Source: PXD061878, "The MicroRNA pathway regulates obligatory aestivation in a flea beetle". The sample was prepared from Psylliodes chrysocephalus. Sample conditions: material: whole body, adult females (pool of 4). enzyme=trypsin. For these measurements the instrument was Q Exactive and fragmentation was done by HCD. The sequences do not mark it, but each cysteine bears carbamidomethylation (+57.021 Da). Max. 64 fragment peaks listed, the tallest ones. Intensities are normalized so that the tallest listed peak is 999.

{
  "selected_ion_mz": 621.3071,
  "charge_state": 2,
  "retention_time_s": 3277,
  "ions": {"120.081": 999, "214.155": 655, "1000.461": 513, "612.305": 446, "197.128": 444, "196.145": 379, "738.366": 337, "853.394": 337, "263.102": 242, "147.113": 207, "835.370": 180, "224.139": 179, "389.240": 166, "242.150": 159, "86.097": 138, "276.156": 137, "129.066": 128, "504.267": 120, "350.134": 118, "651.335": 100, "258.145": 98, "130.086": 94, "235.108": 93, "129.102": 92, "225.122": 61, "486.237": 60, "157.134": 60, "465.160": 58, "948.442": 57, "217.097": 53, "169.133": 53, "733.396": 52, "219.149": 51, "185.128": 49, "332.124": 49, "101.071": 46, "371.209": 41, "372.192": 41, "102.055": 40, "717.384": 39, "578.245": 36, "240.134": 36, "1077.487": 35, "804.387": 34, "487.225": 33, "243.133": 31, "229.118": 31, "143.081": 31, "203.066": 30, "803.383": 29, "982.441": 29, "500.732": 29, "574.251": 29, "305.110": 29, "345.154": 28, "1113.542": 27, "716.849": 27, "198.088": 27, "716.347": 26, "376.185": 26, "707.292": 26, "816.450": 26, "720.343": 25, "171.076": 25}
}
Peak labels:
147.113	y1
276.156	y2
389.240	y3
504.267	y4
651.335	y5
738.366	y6
853.394	y7
1000.461	y8
500.732	y8(2+)
1113.542	y9
242.150	b2
129.102	y1-H2O
130.086	y1-NH3
258.145	y2-H2O
224.139	b2-H2O
225.122	b2-NH3
371.209	b3-H2O
372.192	b3-NH3
486.237	b4-H2O
574.251	b5-NH3
835.370	b7-H2O
948.442	b8-H2O
1077.487	b9-H2O
101.071	a1
214.155	a2
612.305	prec-H2O(2+)
203.066	int(DS)
217.097	int(SF-H2O)
229.118	int(DL)
235.108	int(SF)
243.133	int(LE)
263.102	int(FD)
332.124	int(FDS-H2O)
350.134	int(FDS)
376.185	int(IFD)
465.160	int(DSFD)
86.097	imm. L/I
102.055	imm. E
120.081	imm. F
Proposed peptides:
* QIFDSFDLEK	near certain, 99%
Mods: none | Elemental formula: C57H84N12O19 | Precursor mass error: +1.7 ppm | Explained intensity: 78% | Backbone bonds with an ion: 9 of 9 | From protein: EF-hand domain-containing protein (PSYICH_LOCUS10773, A0A9P0D503) | Taxon: Psylliodes chrysocephalus | Measured neutral mass: 1240.600 Da | Order taken from the database: none